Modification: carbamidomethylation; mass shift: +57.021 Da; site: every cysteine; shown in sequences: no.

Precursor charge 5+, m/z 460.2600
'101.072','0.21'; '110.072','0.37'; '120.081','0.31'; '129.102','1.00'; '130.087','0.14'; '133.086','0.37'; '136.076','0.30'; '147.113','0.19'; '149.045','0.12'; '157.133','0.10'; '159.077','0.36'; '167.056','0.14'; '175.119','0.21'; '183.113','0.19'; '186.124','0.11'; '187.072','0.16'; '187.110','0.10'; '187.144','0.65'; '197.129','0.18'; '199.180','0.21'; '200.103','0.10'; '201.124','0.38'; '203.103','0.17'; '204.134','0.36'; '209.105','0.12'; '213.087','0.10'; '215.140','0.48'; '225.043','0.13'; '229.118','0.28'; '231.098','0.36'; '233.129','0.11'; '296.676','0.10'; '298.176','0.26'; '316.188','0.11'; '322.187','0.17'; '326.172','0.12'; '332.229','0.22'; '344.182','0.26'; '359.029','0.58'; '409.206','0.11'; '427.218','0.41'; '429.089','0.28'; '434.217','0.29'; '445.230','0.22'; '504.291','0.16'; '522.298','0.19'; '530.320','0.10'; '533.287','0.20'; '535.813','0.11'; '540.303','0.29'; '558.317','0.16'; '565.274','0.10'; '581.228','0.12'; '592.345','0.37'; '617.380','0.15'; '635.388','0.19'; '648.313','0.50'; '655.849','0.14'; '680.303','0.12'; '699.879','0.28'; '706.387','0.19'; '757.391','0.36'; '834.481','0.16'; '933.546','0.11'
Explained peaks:
y1 +K	147.113
y2 +G	204.134
y3 +K	332.229
y5 +PY	592.345
y5(2+)	296.676
y6 +N	706.387
y7 +K	834.481
y8 +V	933.546
y9(2+) +H	535.813
y12(2+) +AQE	699.879
y13(2+) +D	757.391
b2 +TL	215.140
b3 +T	316.188
b4 +E	445.230
b5 +L	558.317
y1-18	129.102
y1-17	130.087
y2-18	186.124
y2-17	187.110
y11-17(2+)	655.849
b2-18	197.129
b3-18	298.176
b4-18	427.218
b5-18	540.303
a2	187.144
a5	530.320
DA-28 internal	159.077
DA internal	187.072
AQ internal	200.103
LD-28 internal	201.124
TE-28 internal	203.103
TE-18 internal	213.087
LD internal	229.118
TE internal	231.098
LTE-18 internal	326.172
LTE internal	344.182
imm Q	101.072
imm H	110.072
imm Y	136.076
Suggested sequence: TLTELILDAQEHVKNPYKGK (fairly confident)
Molecular formula: C103H169N27O32
Mass error: +9.1 ppm
Share of listed intensity explained: 66%
Cleavages seen: 14 of 19
Protein match: Nucleolar transcription factor 1 (UBTF, P17480)
Taxon: Homo sapiens
Precursor neutral mass: 2296.264 Da
Residues whose order the peaks leave open: T1-L2, A9-E11, P16-Y17

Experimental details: Source species: Homo sapiens. Sample conditions: material: peripheral blood mononuclear cells; treatment: inflammatory stimulation; extract: nuclear proteins; method: Q Exactive LC-MS/MS. Proteins were proteolysed with trypsin. The fragments were produced by HCD.